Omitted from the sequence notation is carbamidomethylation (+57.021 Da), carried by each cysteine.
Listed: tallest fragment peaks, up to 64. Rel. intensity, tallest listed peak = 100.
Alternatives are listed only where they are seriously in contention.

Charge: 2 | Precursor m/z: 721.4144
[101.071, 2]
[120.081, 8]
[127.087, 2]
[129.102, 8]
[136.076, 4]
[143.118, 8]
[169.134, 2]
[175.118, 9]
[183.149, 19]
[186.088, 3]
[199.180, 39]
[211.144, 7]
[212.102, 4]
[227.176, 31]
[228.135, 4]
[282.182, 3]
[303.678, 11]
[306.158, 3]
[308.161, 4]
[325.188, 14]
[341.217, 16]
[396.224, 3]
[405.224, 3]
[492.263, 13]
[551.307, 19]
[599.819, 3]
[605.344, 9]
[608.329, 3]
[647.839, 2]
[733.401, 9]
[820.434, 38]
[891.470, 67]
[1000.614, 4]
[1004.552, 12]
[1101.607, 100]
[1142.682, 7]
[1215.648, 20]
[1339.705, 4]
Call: LLNPIASQLSVMR
Match confidence: 0.99
Molecular formula: C63H112N18O18S; Share of listed intensity explained: 87%; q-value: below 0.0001; Residues the ladder does not order: none
Fragment annotation:
  175.118 y1
  306.158 y2
  405.224 y3
  492.263 y4
  605.344 y5
  733.401 y6
  820.434 y7
  891.470 y8
  1004.552 y9
  1101.607 y10
  551.307 y10^2
  1215.648 y11
  608.329 y11^2
  227.176 b2
  341.217 b3
  599.819 y11-17^2
  199.180 a2
  183.149 internal-PI-28
  211.144 internal-PI
  212.102 internal-NP
  228.135 internal-LN
  282.182 internal-PIA
  325.188 internal-LNP
  396.224 internal-NPIA
  101.071 imm. Q

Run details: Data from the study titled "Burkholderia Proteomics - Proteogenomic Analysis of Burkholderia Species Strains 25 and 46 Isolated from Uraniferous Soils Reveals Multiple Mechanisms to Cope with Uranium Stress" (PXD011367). This one is from Burkholderia sp. H5.7(2011). Recorded for this sample: strain: SRS-46; genome: SAMN08567954; material: cells; treatment: uranyl nitrate; dose: 1000 µM uranium; time: 1 day; medium: 4 M medium with 0.04% yeast extract. Enzyme used for proteolysis: trypsin. Recorded on Q Exactive.